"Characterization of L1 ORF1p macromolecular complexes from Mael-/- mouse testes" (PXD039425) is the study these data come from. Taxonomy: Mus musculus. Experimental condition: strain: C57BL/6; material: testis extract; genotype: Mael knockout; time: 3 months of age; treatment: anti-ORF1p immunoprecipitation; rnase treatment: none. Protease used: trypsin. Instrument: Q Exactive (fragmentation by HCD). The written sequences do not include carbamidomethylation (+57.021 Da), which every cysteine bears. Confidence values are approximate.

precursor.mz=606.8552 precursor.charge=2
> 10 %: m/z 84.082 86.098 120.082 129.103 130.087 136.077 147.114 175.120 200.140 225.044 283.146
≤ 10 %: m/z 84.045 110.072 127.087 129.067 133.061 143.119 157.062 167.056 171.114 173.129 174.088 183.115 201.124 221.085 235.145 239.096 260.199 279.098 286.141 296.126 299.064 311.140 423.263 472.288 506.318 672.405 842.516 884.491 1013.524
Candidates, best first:
* NSPGEKINLLK, probability 90%
Modified residues: none; Mass error: +7.0 ppm; Explained intensity: 50%; Bonds covered: 3 of 10; Organism: Mus musculus; Observed mass: 1211.696 Da
Peaks accounted for: 129.10 -> y1-H2O, 84.08 -> imm K-NH3, 86.10 -> imm L/I, 147.11 -> y1, 130.09 -> y1-NH3, 174.09 -> a2, 506.32 -> y9 2+, 260.20 -> y2, 84.05 -> imm E-H2O